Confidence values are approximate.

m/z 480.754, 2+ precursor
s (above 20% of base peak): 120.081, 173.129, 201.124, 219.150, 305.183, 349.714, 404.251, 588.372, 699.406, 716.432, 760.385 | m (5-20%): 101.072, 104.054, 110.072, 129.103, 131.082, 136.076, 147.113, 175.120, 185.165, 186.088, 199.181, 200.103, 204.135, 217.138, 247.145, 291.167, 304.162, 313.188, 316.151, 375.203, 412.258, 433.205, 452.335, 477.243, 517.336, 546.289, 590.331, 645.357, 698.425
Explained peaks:
* 175.120 = y1+
* 304.162 = y2+
* 433.205 = y3+
* 546.289 = y4+
* 645.357 = y5+
* 760.385 = y6+
* 201.124 = b2+
* 316.151 = b3+
* 173.129 = a2+
Sequence: SLDVIEER
Probability correct: 99%
Formula: C40H69N11O16
Intensity explained: 23%
Bonds covered: 6 of 7
Measured neutral mass: 959.493 Da
Peptide ends: one end was not made by the enzyme
Residues the ladder does not order: S1-L2

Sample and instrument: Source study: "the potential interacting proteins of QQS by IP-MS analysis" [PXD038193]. Organism of origin: Arabidopsis thaliana. The sample: material: anthers; time: flower stage 12-15; genotype: wild type; extract: anti-FLAG immunoprecipitation. The digesting enzyme was trypsin. Instrument = LTQ; fragmentation = HCD.